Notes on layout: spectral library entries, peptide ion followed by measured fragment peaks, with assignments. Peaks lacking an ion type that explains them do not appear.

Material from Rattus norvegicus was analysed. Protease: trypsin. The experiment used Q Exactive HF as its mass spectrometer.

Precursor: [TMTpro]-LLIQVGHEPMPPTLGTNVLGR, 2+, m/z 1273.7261
175.119	21	y1
232.140	18	y2
305.214	30	cleaved tag
345.224	13	y3
390.303	33	a1
418.298	161	b1
444.292	11	y4
503.387	14	a2
531.382	195	b2
558.335	11	y5
616.471	23	a3
644.466	190	b3
716.405	43	y7
744.530	25	a4
772.525	237	b4
829.488	27	y8
843.598	19	a5
871.593	160	b5
928.614	95	b6
1027.589	31	y10
1037.678	54	a7
1065.675	105	b7
1107.615	41	y11-NH3
1124.642	277	y11
1166.721	47	a8
1194.717	212	b8
1255.680	13	y12
1291.777	21	b9
1335.715	29	y13-NH3
1352.735	562	y13
1394.814	31	a10
1422.810	102	b10
1463.765	28	y14-H2O
1481.777	135	y14
1618.837	87	y15
1658.838	11	y16-NH3
1675.858	246	y16
1774.926	102	y17
1884.963	11	y18-H2O
1885.964	32	y18-NH3
1902.984	91	y18
2016.069	45	y19
2103.155	13	b17
2129.156	54	y20
2202.229	12	b18
2315.293	13	b19
2546.444	999	precursor
Match probability: 99%

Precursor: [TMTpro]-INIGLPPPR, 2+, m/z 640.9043
175.119	54	y1
255.145	26	y2-NH3
272.172	17	y2
305.214	113	cleaved tag
352.198	80	y3-NH3
369.224	31	y3
390.304	62	a1
418.298	151	b1
449.251	159	y4-NH3
466.277	207	y4
532.342	64	b2
579.359	26	y5
617.431	19	a3
632.389	17	precursor-NH3 2+
636.383	66	y6
645.426	30	b3
702.447	177	b4
749.466	54	y7
787.535	46	a5
815.531	216	b5
846.482	22	y8-NH3
863.505	132	y8
1280.799	999	precursor
Match probability: 99%

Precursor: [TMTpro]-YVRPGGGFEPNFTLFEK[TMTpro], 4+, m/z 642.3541
120.081	586	Imm-F
212.103	61	PN internal
231.113	26	FT-H2O internal
249.123	41	FT internal
277.118	24	FE internal
451.320	276	y1
562.352	59	y2-H2O
580.362	298	y2
706.420	15	b3-NH3
709.421	13	y3-H2O
723.447	18	b3
727.431	355	y3
840.515	82	y4
941.562	22	y5
991.564	41	b7
1110.637	54	a8
1138.633	151	b8
1239.681	158	a9
1249.665	32	b9-H2O
1250.649	13	b9-NH3
1267.675	833	b9
1364.729	63	b10
1450.773	123	a11
1461.748	92	b11-NH3
1478.771	999	b11
1597.845	172	a12
1607.820	22	b12-H2O
1625.839	269	b12
1698.891	65	a13
1708.875	386	b13-H2O
1726.886	224	b13
1811.976	13	a14
1821.959	22	b14-H2O
1839.971	33	b14
Match probability: 99%

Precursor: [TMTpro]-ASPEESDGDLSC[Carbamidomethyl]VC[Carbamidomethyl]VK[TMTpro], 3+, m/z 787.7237
157.097	44	SP-CO internal
185.092	46	SP internal
201.123	51	LS internal
203.066	55	SD internal
227.103	95	PE internal
232.111	200	C[Carbamidomethyl]V-CO internal
248.070	106	SC[Carbamidomethyl] internal
260.088	47	SDG internal
260.106	93	C[Carbamidomethyl]V internal
288.083	69	DGD internal
305.215	172	cleaved tag
348.257	56	a1
356.145	60	PEE internal
375.115	167	SDGD internal
376.252	243	b1
445.273	55	b2-H2O
451.320	922	y1
463.284	583	b2
532.342	197	a3
550.389	428	y2
661.383	49	a4
689.379	674	b4
693.399	51	y3-NH3
710.419	999	y3
790.428	77	a5
800.412	52	b5-H2O
809.488	294	y4
818.422	827	b5
887.444	92	b6-H2O
905.452	207	b6
969.518	160	y5
1002.470	67	b7-H2O
1020.481	220	b7
1056.552	192	y6
1077.502	109	b8
1174.519	174	b9-H2O
1192.530	798	b9
1305.614	103	b10
1374.635	74	b11-H2O
1392.644	76	b11
Match probability: 99%